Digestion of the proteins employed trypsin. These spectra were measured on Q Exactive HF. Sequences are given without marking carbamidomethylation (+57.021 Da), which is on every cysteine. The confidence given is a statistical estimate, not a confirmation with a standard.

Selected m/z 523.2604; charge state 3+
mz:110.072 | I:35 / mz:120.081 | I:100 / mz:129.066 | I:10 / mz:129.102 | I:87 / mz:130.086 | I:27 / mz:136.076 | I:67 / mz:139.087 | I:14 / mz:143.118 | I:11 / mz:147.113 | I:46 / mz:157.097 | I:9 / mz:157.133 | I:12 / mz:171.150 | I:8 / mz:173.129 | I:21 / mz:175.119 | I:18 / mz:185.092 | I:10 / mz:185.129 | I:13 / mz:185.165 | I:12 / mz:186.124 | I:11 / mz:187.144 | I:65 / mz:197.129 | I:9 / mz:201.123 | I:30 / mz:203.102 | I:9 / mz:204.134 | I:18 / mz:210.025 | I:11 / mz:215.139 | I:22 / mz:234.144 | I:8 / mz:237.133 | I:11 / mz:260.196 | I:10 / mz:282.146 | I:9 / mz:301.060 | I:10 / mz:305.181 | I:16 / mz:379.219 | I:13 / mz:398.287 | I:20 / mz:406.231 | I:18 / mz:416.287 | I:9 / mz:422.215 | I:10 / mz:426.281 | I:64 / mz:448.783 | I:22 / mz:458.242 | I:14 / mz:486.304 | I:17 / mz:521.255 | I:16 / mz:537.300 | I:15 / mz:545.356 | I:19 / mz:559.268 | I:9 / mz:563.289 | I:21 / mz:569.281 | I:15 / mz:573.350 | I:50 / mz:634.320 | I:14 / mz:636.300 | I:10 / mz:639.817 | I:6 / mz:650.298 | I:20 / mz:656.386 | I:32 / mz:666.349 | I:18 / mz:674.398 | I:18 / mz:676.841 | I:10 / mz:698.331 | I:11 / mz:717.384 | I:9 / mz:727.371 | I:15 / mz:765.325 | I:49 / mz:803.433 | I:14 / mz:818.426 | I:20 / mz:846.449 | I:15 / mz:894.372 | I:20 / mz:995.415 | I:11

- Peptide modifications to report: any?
  No modifications to list.

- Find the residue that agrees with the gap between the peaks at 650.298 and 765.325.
  gap=115.027; residue=aspartate (D); residue mass=115.027

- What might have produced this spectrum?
  RIGVFTEDEDTTGK
Confidence: high, 99%

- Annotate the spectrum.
  imm(F) = 120.081, y1-H2O = 129.102, y1-NH3 = 130.086, y1 = 147.113, y2-H2O = 186.124, y2 = 204.134, y3 = 305.181, a4 = 398.287, y4 = 406.231, b4 = 426.281, y5 = 521.255, a5 = 545.356, b5 = 573.350, y6 = 650.298, b6-H2O = 656.386, b6 = 674.398, y7 = 765.325, b7 = 803.433, y8 = 894.372, y9 = 995.415